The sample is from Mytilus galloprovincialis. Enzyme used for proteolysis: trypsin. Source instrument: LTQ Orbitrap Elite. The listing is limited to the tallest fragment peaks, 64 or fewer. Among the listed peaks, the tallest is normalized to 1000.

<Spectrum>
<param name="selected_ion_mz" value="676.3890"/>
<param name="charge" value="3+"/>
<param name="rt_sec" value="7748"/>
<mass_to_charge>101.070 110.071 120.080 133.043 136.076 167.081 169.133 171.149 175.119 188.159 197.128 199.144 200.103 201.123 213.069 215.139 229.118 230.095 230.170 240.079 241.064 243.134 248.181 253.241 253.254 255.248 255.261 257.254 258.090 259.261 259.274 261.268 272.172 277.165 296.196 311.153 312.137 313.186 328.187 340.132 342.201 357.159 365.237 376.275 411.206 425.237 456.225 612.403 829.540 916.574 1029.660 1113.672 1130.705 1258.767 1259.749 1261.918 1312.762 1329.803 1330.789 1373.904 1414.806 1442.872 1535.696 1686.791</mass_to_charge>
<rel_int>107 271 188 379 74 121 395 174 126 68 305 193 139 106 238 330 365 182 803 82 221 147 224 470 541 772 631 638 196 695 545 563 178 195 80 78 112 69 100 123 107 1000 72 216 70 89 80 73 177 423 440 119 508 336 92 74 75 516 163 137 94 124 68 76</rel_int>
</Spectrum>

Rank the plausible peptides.
C(cam)PVVEIAQTLSTVK(tmt)PR 99%

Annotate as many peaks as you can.
y1 (175.119) | y2 (272.172) | y5 (829.540) | y6 (916.574) | y7 (1029.660) | y8 (1130.705) | y9 (1258.767) | y10 (1329.803) | y11 (1442.872) | b2 (258.090) | b3 (357.159) | b4 (456.225) | y3-NH3 (612.403) | y8-NH3 (1113.672) | y10-NH3 (1312.762) | b2-H2O (240.079) | a1 (133.043) | a2 (230.095) | int. PVV (296.196) | int. IAQ (313.186) | int. VVE (328.187) | int. VEI (342.201) | int. PVVE (425.237) | immonium Q (101.070) | intact tag (230.170)

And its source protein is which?
Carboxylic ester hydrolase (MGAL_10B030535, A0A8B6D2D7), residues 364 to 379.

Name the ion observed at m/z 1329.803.
m/z 1329.803 is labelled y10, which refers to the last 10 residues (AQTLSTVKPR), charge 1+.

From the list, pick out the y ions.
y1, y2, y5, y6, y7, y8, y9, y10 and y11.